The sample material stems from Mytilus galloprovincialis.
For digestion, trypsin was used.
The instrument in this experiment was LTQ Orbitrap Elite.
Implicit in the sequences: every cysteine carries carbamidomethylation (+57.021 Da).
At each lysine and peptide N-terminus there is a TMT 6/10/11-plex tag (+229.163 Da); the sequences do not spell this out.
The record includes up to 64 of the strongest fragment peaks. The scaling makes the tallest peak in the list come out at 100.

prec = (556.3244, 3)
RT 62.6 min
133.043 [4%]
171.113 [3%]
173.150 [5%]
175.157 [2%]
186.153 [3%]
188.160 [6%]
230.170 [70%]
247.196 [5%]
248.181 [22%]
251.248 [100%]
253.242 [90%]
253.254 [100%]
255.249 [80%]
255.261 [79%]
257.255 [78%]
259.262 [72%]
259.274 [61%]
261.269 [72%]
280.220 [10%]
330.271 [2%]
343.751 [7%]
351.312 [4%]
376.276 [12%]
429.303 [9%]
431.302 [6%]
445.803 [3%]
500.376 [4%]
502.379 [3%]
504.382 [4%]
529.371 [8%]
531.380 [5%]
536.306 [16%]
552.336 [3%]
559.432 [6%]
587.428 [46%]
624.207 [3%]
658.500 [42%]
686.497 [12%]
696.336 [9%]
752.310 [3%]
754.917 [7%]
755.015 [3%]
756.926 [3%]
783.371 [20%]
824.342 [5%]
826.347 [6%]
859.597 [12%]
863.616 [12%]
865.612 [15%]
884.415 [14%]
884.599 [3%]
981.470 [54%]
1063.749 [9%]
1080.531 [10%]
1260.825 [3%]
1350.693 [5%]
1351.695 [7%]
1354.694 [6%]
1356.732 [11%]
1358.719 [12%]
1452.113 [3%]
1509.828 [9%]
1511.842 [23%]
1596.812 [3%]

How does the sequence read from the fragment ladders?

With a charge of 3+, the precursor at m/z 556.3244 amounts to 1665.951 Da as a neutral molecule.

y ions in order from the C-terminus, measured from water plus a proton (19.018):
y1 376.276: +357.258 = K(+229.16)
y2 536.306: +160.030 = C(+57.02)
y3 696.336: +160.030 = C(+57.02)
y4 783.371: +87.035 = S
y5 884.415: +101.044 = T
y6 981.470: +97.055 = P
y7 1080.531: +99.061 = V
Intact peptide (MH+) less the final y ion: 586.43 = K(+229.16) with the terminal +229.16

Series: b; read from: N-terminus; start: a proton (1.007):
b1 587.428: +586.421 = K(+229.16) with the terminal +229.16
b2 686.497: +99.069 = V
b4 884.599: +198.102 = a gap that fits P + T (order open)

KVPTSCCK is the matched peptide, and its calculated mass is 1665.951 Da.

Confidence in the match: 0.90
Assigned peaks:
| m/z | ion |
|---|---|
| 133.04 | immonium C(cam) |
| 230.17 | cleaved tag |
| 343.75 | b2++ |
| 376.28 | y1 |
| 536.31 | y2 |
| 559.43 | a1 |
| 587.43 | b1 |
| 658.50 | a2 |
| 686.50 | b2 |
| 696.34 | y3 |
| 783.37 | y4 |
| 884.42 | y5 |
| 884.60 | b4 |
| 981.47 | y6 |
| 1080.53 | y7 |